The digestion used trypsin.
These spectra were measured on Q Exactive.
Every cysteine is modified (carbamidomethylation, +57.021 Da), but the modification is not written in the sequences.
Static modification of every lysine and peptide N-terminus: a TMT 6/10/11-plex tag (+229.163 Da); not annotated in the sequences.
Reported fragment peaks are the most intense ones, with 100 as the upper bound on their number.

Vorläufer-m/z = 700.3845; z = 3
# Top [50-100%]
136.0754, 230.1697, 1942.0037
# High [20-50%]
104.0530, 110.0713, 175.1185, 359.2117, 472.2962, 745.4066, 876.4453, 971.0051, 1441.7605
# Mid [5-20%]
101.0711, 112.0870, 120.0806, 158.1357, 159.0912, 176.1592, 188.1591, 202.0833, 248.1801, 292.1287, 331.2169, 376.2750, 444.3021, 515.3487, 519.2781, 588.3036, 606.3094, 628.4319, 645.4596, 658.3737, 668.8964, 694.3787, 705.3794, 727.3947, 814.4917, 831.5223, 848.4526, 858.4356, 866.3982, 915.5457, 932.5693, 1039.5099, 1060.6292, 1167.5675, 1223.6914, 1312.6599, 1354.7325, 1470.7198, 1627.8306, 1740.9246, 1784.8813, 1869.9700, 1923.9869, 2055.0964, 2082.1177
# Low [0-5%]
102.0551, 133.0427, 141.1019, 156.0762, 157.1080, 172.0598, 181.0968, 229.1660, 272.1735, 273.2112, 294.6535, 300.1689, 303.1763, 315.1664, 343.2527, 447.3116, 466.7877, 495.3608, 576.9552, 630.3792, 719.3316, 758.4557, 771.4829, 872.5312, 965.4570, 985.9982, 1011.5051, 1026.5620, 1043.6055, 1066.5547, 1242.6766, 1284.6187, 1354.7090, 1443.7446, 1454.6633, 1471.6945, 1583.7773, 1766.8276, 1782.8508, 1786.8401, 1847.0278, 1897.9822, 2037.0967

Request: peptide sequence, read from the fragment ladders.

Given a precursor m/z of 700.3845 and a charge of 3+, the neutral mass equals 2098.132 Da.

y series, C-terminal end first, starting from the mass of water plus a proton (19.018):
y1 175.1185: +156.1007 = R
y3 645.4596: +470.3411 = perhaps K(+229.16) + L/I (order unknown)
y? 831.5223: +186.0627 = perhaps W, or A + D, or E + G (order unknown)
y? 932.5693: +101.0470 = T
y? 1060.6292: +128.0599 = Q
y? 1223.6914: +163.0622 = Y
y? 1354.7325: +131.0411 = M
y? 1441.7605: +87.0280 = S
y? 1627.8306: +186.0701 = W
y? 1740.9246: +113.0940 = L/I
How far from the last y ion to MH+? 358.21 = E with the terminal +229.16

b ladder (N-terminus first), start = proton (1.007):
b1 359.2117: +358.2044 = E with the terminal +229.16
b2 472.2962: +113.0845 = L/I
b3 658.3737: +186.0775 = W
b4 745.4066: +87.0329 = S
b5 876.4453: +131.0387 = M
b6 1039.5099: +163.0646 = Y
b7 1167.5675: +128.0576 = Q

Result: ELWSMYQT<186.0627><470.3411>R, incomplete where a mass is shown. L is written for L/I.

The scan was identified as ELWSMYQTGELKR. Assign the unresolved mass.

Gap 186.0627 -> GE (186.064)
Gap 470.3411 -> LK(tmt) (470.342)
Total: 2098.129 Da calculated, 2098.132 Da from the precursor.

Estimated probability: 0.99
Peaks accounted for:
- whole tag, 230.1697
- Y immonium, 136.0754
- y1, 175.1185
- b1, 359.2117
- b4, 745.4066
- b5, 876.4453
- b2, 472.2962
- y10, 1441.7605
- M immonium, 104.0530
- Q immonium, 101.0711
- y3, 645.4596
- y5, 831.5223
- y12, 1740.9246
- y11, 1627.8306
- b3, 658.3737
- W immonium, 159.0912
- y8, 1223.6914
- a1, 331.2169
- y6, 932.5693
- b4-H2O, 727.3947
- b6, 1039.5099
- y7, 1060.6292
- y6-NH3, 915.5457
- b5-H2O, 858.4356
- parent-H2O+++, 694.3787
- y5-NH3, 814.4917
- a2, 444.3021
- y2-NH3, 515.3487
- R-NH3 immonium, 112.0870
- b7, 1167.5675
- y3-NH3, 628.4319
- a5, 848.4526
- internal YQ, 292.1287
- y9, 1354.7325
- y7-NH3, 1043.6055
- E immonium, 102.0551
- a3, 630.3792
- y6++, 466.7877
- internal LW, 300.1689
- y1-H2O, 157.1080
- internal LW-CO, 272.1735